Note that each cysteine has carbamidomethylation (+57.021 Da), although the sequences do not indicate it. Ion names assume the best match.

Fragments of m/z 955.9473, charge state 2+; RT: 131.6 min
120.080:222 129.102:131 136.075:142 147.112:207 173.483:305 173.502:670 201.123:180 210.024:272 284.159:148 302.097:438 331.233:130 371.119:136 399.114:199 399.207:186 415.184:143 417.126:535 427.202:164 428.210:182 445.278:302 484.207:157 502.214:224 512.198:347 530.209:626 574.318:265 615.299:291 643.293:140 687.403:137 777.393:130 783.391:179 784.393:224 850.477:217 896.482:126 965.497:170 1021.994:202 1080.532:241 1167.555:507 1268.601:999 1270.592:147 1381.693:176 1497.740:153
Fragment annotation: y1-H2O at 129.102 | imm. Y at 136.075 | y1 at 147.112 | a2 at 201.123 | N(+0.98)GE internal at 302.097 | y3 at 331.233 | b4 at 415.184 | N(+0.98)GED internal at 417.126 | y4 at 445.278 | a5 at 502.214 | b5-H2O at 512.198 | b5 at 530.209 | y5 at 574.318 | a6 at 615.299 | b6 at 643.293 | y6 at 687.403 | y7 at 850.477 | y8 at 965.497 | y9 at 1080.532 | y10 at 1167.555 | y11 at 1268.601 | y12 at 1381.693
Candidates, best first:
1. LN(+0.98)GEDITSDDYLENALK [very likely]
Modified residues: deamidation on N2; Calculated mass: 1909.8793 Da; Intensity explained: 63%; Cleavages seen: 12 of 16; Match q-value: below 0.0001; Neutral mass: 1909.880 Da

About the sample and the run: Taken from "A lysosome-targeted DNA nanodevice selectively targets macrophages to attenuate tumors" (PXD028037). The sample was obtained from Mus musculus. Proteolysis was carried out with trypsin. Instrument used: Orbitrap Fusion Lumos. Fragmentation used: HCD.